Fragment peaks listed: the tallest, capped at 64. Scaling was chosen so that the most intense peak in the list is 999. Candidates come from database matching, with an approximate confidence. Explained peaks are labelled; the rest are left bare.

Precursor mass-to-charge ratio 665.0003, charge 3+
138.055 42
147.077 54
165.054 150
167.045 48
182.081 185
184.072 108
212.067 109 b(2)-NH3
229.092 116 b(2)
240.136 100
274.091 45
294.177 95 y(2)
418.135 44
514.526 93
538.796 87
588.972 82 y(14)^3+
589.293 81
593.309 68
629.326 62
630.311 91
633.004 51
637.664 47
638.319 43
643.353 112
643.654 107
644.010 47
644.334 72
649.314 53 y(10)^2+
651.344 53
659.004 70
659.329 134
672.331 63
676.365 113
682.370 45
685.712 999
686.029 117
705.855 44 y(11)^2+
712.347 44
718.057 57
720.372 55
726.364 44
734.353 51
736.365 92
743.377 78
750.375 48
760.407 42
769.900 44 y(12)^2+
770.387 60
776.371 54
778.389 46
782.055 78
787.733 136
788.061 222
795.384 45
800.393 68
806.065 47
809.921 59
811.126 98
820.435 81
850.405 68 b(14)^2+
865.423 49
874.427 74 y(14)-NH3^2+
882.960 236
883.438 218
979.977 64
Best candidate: NNPEKLNRFQQDSQKF - very likely
Molecular formula: C86H133N27O28
Intensity explained: 11%
Protein match: Arf-GAP with coiled-coil, ANK repeat and PH domain-containing protein 2 (ACAP2, Q15057)
Order taken from the database: P3-E4, N7-Q14, K15-F16

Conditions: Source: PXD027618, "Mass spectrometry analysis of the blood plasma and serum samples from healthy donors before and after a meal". Sampled organism(s): Homo sapiens. Healthy donors gave serum before a meal and 3, 5, 7 and 9 h after a meal to follow how microbiota-derived (non-human) peptides in the bloodstream change over time after food intake. Serum peptidomes were searched against a combined human and human-microbiota protein database. The sample: material: blood serum; clinical group: healthy; extract: endogenous peptides (below 10 kDa ultrafiltrate, C18 desalted). Sample preparation did not include digestion with a protease. Acquisition instrument: Q Exactive HF.